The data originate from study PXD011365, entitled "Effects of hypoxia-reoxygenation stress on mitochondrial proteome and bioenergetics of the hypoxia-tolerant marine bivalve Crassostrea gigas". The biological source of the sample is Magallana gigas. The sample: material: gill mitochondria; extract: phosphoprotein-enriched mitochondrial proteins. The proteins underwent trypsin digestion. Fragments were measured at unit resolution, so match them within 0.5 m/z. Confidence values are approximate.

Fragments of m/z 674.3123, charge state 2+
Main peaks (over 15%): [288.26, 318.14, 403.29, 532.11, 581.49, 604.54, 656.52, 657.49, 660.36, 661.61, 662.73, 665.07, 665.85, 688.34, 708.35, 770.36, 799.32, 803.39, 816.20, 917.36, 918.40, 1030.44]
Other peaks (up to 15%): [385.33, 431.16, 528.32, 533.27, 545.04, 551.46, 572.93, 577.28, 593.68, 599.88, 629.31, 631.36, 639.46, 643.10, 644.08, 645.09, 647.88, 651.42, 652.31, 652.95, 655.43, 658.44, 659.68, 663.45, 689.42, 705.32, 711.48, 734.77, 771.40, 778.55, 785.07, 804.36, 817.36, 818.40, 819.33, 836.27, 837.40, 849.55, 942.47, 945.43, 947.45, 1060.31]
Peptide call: ADMINDGVEDLR, near certain
Modifications: none
Calculated mass: 1346.6136 Da
Error: -2.7 ppm
Stretches of unproven order: A1-D2, L11-R12
Fragment annotation:
288.26 y2
403.29 y3
532.11 y4
631.36 y5
688.34 y6
803.39 y7
917.36 y8
1030.44 y9
581.49 y10++
318.14 b3
431.16 b4
545.04 b5
660.36 b6
816.20 b8
945.43 b9
1060.31 b10
528.32 b5-NH3
799.32 b8-NH3
665.07 p-H2O++
533.27 y4 13C
689.42 y6 13C
804.36 y7 13C
817.36 b8 13C
918.40 y8 13C